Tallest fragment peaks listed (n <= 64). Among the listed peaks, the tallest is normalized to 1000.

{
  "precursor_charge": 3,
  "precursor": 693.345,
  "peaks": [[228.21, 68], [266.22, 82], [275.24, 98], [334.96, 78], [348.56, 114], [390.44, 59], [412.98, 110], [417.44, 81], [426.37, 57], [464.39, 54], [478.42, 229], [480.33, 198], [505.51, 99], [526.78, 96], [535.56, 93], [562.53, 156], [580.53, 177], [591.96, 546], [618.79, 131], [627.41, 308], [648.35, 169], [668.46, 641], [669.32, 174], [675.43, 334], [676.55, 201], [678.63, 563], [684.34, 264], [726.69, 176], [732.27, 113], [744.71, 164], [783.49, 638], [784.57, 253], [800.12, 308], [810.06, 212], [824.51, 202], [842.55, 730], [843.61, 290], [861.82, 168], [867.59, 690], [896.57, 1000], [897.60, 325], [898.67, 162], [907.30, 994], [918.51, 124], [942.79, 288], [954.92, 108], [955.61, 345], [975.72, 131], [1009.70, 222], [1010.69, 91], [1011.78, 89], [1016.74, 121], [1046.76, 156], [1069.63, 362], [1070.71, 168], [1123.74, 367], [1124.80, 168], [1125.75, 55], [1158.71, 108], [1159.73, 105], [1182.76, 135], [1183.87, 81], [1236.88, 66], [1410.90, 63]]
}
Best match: H[+57.0215]AVDFSQINILDYDDKK (uncertain); [+57.0215]-HAVDFSQINILDYDDKK (outside chance)
Ions assigned (top candidate): 275.24 [y2+] | 390.44 [y3+] | 668.46 [y5+] | 334.96 [y5++] | 783.49 [y6+] | 896.57 [y7+] | 1009.70 [y8+] | 1123.74 [y9+] | 562.53 [y9++] | 1236.88 [y10+] | 618.79 [y10++] | 726.69 [y12++] | 800.12 [y13++] | 907.30 [y15++] | 942.79 [y16++] | 266.22 [b2+] | 480.33 [b4+] | 627.41 [b5+] | 842.55 [b7+] | 955.61 [b8+] | 478.42 [b8++] | 1069.63 [b9+] | 535.56 [b9++] | 1182.76 [b10+] | 591.96 [b10++] | 648.35 [b11++] | 1410.90 [b12+] | 824.51 [b7-H2O+] | 412.98 [y10+++ or b7-H2O++] | 505.51 [y8++ or y4+] | 669.32 [y5+ isotope] | 784.57 [y6+ isotope] | 843.61 [b7+ isotope] | 897.60 [y7+ isotope] | 1010.69 [y8+ isotope] | 1070.71 [b9+ isotope] | 1124.80 [y9+ isotope] | 1183.87 [b10+ isotope]

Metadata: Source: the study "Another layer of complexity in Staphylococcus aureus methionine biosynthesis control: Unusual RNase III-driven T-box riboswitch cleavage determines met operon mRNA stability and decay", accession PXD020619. The sample was obtained from Staphylococcus aureus subsp. aureus str. Newman. Experimental condition: strain: Newman; material: cells; medium: chemically defined medium without methionine; treatment: methionine addition after methionine deprivation; dose: 10 mM methionine. The proteins were cleaved with trypsin. The fragment scans are low resolution (about ±0.5 m/z).